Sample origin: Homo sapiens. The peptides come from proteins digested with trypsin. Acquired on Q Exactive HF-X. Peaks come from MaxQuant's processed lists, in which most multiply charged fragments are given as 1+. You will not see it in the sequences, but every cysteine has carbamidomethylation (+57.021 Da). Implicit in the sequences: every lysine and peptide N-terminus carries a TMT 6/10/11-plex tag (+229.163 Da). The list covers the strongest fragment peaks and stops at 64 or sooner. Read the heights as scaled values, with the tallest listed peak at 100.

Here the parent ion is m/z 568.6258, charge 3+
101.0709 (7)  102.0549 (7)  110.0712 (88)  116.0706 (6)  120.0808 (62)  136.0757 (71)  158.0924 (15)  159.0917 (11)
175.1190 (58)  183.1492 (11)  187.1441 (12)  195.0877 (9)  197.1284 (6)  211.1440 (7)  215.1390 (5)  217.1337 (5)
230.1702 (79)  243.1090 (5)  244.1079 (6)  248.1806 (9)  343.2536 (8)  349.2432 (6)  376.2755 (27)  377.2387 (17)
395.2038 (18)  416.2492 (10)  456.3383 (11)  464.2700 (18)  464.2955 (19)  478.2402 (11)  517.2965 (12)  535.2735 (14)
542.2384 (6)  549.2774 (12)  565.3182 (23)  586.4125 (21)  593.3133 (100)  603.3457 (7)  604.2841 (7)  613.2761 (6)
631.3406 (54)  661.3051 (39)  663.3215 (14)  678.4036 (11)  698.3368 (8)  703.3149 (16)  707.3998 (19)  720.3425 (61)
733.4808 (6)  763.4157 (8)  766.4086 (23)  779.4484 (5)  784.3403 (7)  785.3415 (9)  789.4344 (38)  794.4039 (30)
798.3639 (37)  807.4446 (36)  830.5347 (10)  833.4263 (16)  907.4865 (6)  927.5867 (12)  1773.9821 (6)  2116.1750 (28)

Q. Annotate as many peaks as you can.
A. {"102.0549": "imm. E", "120.0808": "imm. F", "136.0757": "imm. Y", "158.0924": "y1-NH3", "175.1190": "y1", "230.1702": "whole tag", "243.1090": "internal-GNA", "349.2432": "a1", "377.2387": "b1", "395.2038": "y3", "464.2700": "b2", "478.2402": "y4-CH4SO", "542.2384": "y4", "549.2774": "y5-CH4SO", "565.3182": "a3", "593.3133": "b3", "613.2761": "y5", "663.3215": "y6-CH4SO", "720.3425": "y7-CH4SO", "779.4484": "a5", "784.3403": "y7", "789.4344": "b5-H2O", "807.4446": "b5", "833.4263": "y8-CH4SO"}

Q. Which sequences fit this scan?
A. FSELTLGNAM[Oxidation]GYR, probability 99%

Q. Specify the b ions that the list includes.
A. b1, b2, b3 and b5.

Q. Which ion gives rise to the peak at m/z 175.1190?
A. m/z 175.1190 is identified as y1, representing the last residue (R), charge 1+.